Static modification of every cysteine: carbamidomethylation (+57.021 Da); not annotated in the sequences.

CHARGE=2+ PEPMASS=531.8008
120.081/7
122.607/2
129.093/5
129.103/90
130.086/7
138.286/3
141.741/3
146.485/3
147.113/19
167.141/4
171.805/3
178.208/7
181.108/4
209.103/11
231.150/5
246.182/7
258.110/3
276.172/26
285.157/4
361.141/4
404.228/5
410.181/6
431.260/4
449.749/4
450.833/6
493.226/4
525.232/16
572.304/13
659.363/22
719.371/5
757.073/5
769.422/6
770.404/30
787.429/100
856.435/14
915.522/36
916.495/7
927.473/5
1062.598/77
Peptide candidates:
  FKQEVNAVK - very high
Monoisotopic mass: 1061.5869 Da; Error: +0.1 ppm; Share of listed intensity explained: 77%; Bonds covered: 6 of 8; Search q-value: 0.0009; Protein: Periodic tryptophan protein 2 homolog (LOC113506819, A0A7E5WX98); Location: 95-103; Protein's organism: Trichoplusia ni; Stretches of unproven order: E4-V5, N6-A7
Assignments: 787.429 [y7], 129.103 [y1-H2O], 1062.598 [precursor], 915.522 [y8], 770.404 [y7-NH3], 276.172 [b2], 659.363 [y6], 147.113 [y1], 130.086 [y1-NH3], 916.495 [b8], 120.081 [F immonium], 246.182 [y2], 769.422 [y7-H2O], 404.228 [b3], 285.157 [int(VNA)], 431.260 [y4], 258.110 [int(QE)]

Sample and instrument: Species in the dataset: Spodoptera frugiperda and Trichoplusia ni. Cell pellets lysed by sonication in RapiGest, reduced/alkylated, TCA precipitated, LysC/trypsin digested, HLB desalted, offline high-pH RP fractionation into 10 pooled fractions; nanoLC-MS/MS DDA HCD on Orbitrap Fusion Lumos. The sample: strain: High Five; material: cells; extract: tryptic peptides, high pH reversed-phase prefractionated; method: MaxQuant Andromeda peak list, HCD FTMS. Digest: trypsin. These are deconvoluted peaks, so an ion of higher charge, the precursor included, can appear at its 1+ m/z.